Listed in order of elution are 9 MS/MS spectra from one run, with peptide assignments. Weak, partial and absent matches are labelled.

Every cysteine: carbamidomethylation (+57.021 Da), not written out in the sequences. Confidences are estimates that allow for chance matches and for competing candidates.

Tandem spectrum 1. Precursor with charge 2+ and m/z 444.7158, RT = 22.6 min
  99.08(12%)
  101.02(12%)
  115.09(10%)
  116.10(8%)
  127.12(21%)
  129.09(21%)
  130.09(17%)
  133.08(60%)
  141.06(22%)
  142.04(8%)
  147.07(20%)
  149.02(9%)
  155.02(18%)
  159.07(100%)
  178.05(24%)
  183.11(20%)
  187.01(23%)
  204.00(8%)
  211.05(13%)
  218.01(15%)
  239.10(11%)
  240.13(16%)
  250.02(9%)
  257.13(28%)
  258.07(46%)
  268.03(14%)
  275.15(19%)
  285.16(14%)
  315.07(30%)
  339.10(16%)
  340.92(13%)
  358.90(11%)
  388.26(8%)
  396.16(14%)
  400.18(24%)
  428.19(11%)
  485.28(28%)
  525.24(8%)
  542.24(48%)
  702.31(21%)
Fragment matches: 147.07: y1 +K; 275.15: y2 +Q; 388.26: y3 +L; 485.28: y4 +P; 542.24: y5 +G; 702.31: y6 +C; 187.01: b2 +DA; 129.09: y1-H2O; 257.13: y2-H2O; 258.07: y2-NH3; 525.24: y5-NH3; 159.07: a2
Call: DACGPLQK, 98%
Intensity explained: 45%

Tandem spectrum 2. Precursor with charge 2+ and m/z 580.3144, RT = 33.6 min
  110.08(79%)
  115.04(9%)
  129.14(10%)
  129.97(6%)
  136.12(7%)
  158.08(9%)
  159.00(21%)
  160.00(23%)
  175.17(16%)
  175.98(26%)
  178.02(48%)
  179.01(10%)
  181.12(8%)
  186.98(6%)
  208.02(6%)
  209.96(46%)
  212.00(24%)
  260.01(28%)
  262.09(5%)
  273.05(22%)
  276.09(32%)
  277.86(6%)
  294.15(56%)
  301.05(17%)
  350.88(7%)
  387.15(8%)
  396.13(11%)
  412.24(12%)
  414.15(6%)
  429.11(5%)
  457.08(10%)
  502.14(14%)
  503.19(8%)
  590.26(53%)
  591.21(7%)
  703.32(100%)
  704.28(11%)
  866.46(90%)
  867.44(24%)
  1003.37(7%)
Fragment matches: 175.17: y1 +R; 590.26: y6; 703.32: y7 +I; 866.46: y8 +Y; 1003.37: y9 +H; 502.14: y9++; 294.15: b3 +GVH; 457.08: b4 +Y; 158.08: y1-NH3; 387.15: y4-NH3; 276.09: b3-H2O; 129.14: a2; 429.11: a4; 110.08: H immonium; 136.12: Y immonium; 591.21: y6 M+1; 704.28: y7 M+1; 867.44: y8 M+1
Call: GVHYISVSAAR, 99%
Intensity explained: 60%

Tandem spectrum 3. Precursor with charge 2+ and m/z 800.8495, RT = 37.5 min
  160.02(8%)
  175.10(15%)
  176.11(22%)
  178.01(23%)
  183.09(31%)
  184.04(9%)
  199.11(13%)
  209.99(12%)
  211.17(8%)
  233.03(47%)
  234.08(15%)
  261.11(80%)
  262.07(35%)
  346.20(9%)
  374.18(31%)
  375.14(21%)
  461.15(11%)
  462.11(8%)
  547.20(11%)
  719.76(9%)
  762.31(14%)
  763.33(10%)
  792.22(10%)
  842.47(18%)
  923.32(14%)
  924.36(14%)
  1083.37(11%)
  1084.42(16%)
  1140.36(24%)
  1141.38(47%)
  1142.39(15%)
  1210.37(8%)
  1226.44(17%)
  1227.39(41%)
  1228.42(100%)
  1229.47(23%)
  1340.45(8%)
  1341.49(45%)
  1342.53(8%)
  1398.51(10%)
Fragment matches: 175.10: y1 +R; 924.36: y8; 1140.36: y10 +TD; 719.76: y13++ +AEP; 461.15: b4; 1226.44: b11; 346.20: b3-H2O; 1398.51: a13
Call: YAEPTDCSSQSTVR, 85% / something unlisted, 15%
Intensity explained: 12%

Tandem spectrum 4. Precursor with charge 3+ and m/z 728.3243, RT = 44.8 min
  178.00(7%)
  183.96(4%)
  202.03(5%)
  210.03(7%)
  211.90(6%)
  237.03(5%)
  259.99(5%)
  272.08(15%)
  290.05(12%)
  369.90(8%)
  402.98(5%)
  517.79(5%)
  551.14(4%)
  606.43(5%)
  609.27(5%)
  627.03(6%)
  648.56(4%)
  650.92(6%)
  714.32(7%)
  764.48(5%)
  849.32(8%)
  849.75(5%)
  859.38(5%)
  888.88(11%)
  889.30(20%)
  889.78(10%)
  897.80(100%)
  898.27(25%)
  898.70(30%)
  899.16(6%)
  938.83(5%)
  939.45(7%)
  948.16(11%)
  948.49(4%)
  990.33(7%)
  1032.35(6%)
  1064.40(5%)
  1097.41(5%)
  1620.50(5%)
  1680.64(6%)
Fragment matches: 551.14: y5; 714.32: y6 +Y; 1097.41: y9 +YYG; 849.32: y14++; 897.80: y15++ +P; 290.05: b2 +EC; 1680.64: y14-NH3; 888.88: y15-H2O++; 272.08: b2-H2O
Call: ECVPNSNERYYGYTGAFR, 90%
Intensity explained: 41%

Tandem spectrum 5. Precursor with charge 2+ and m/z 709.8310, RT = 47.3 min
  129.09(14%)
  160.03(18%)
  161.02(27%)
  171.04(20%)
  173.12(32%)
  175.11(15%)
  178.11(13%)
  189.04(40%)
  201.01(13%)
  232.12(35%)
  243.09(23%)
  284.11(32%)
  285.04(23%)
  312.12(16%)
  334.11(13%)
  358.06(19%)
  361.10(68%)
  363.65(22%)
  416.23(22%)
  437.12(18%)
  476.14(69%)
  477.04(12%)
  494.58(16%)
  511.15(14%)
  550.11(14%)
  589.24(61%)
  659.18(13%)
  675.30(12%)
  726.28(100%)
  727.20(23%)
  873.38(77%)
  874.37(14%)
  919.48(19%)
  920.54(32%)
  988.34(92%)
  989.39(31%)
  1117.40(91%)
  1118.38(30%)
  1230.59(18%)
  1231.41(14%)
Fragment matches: 175.11: y1 +R; 232.12: y2 +G; 361.10: y3 +E; 476.14: y4 +D; 589.24: y5 +L; 726.28: y6 +H; 363.65: y6++; 873.38: y7 +F; 437.12: y7++; 988.34: y8 +D; 494.58: y8++; 1117.40: y9 +E; 1230.59: y10 +L; 659.18: y11++ +S; 189.04: b2 +TS; 171.04: b2-H2O; 284.11: b3-H2O; 675.30: b6-H2O; 161.02: a2; 477.04: y4 M+1; 727.20: y6 M+1; 874.37: y7 M+1; 989.39: y8 M+1; 1118.38: y9 M+1; 1231.41: y10 M+1
Call: TSLEDFHLDEGR, 99%
Intensity explained: 77%

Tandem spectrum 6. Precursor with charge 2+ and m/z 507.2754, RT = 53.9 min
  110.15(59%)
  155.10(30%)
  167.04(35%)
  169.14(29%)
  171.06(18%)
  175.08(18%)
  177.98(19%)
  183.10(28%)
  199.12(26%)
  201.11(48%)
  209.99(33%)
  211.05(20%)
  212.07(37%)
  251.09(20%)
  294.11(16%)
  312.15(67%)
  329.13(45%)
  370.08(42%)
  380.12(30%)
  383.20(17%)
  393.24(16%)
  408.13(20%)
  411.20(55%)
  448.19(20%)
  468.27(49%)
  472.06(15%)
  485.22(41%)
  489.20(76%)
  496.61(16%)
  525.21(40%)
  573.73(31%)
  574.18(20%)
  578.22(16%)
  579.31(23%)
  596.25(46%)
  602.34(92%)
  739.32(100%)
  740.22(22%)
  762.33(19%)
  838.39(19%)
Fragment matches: 175.08: y1 +R; 329.13: y3 +GP; 489.20: y4 +C; 408.13: y7++ +LRG; 199.12: b1 +(ac)-R; 312.15: b2 +L; 468.27: b3 +R; 525.21: b4 +G; 472.06: y4-NH3; 294.11: b2-H2O; 171.06: a1
Call: (ac)-RLRGCGPR, 65% / something unlisted, 35%

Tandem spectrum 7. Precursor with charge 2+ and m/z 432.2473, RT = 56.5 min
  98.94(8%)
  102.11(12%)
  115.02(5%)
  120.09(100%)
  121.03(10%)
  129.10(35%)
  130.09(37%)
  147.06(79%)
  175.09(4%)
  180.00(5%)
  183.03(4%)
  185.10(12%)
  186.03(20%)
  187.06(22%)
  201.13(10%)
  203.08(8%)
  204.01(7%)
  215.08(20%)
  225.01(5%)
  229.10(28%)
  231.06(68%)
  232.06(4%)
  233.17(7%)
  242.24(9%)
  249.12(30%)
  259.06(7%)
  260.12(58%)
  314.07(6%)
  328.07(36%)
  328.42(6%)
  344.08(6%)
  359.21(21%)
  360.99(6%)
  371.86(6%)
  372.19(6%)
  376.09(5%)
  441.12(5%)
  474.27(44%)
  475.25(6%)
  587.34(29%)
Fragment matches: 147.06: y1 +K; 260.12: y2 +I; 359.21: y3 +V; 474.27: y4 +D; 587.34: y5 +L; 129.10: y1-H2O; 130.09: y1-NH3; 242.24: y2-H2O; 259.06: b2-H2O; 372.19: b3-H2O; 102.11: a1; 249.12: a2; 120.09: F immonium; 475.25: y4 M+1
Call: EFLDVIK, 95%
Intensity explained: 59%

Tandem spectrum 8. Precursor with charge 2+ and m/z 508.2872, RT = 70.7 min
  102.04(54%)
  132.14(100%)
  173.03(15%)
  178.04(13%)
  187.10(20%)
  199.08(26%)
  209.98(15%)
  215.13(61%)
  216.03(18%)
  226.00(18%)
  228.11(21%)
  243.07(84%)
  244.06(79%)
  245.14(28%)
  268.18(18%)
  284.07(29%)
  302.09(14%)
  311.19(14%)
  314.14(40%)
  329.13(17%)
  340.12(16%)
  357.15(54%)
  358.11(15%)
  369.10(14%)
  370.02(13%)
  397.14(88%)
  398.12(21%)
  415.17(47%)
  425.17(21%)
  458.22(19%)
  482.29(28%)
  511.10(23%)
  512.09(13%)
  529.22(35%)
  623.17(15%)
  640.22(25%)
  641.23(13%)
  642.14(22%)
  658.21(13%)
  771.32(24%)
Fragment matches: 132.14: y1 +I; 245.14: y2 +L; 243.07: b2 +LE; 314.14: b3 +A; 415.17: b4 +T; 771.32: b7 +INE; 397.14: b4-H2O; 215.13: a2; 398.12: b4-H2O M+1
Call: LEATINELI, 95%
Intensity explained: 41%

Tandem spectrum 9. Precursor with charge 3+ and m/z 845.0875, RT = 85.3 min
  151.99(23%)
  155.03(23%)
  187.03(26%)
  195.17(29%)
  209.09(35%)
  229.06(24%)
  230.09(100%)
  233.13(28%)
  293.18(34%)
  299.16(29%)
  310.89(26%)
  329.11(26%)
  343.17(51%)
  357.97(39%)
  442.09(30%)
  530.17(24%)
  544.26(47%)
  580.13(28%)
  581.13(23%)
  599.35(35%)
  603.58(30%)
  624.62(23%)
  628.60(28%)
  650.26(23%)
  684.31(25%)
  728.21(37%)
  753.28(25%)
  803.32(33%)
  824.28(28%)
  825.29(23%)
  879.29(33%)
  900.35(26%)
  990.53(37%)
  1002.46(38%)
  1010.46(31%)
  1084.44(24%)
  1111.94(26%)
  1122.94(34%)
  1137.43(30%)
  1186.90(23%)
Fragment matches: no assignments
Call: unidentified

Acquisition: The enzyme used for digestion was trypsin. Fragmentation mode: HCD. MS2 resolution: low (0.5 m/z tolerance).